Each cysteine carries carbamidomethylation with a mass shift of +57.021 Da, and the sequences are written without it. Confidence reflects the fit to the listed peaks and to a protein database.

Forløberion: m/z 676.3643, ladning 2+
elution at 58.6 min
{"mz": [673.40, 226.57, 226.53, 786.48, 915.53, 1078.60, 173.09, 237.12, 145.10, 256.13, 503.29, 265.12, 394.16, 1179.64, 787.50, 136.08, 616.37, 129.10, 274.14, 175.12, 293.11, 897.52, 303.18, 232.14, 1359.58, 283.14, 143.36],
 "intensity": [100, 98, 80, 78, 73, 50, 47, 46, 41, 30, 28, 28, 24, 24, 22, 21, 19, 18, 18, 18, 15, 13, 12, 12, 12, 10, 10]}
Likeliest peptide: TATYELGLTVAGR
Confidence: confident, 99%
Modifications: none; Chemical formula: C59H98N16O20; Calculated mass: 1350.7143 Da; Intensity explained: 74%; Order not fixed by the main ion series: T1-A2, T9-V10
Fragment ions:
* 136.08 = imm. Y
* 145.10 = a2
* 173.09 = b2
* 175.12 = y1
* 232.14 = y2
* 237.12 = int. TY-CO
* 256.13 = b3-H2O
* 265.12 = int. TY
* 274.14 = b3
* 293.11 = int. YE
* 303.18 = y3
* 394.16 = int. TYE
* 503.29 = y5
* 616.37 = y6
* 673.40 = y7
* 786.48 = y8
* 897.52 = y9-H2O
* 915.53 = y9
* 1078.60 = y10
* 1179.64 = y11

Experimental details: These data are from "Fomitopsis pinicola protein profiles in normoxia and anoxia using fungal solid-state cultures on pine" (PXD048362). Sample species: Fomitopsis pinicola. The protease used was trypsin. MS/MS acquired on Orbitrap Exploris 480.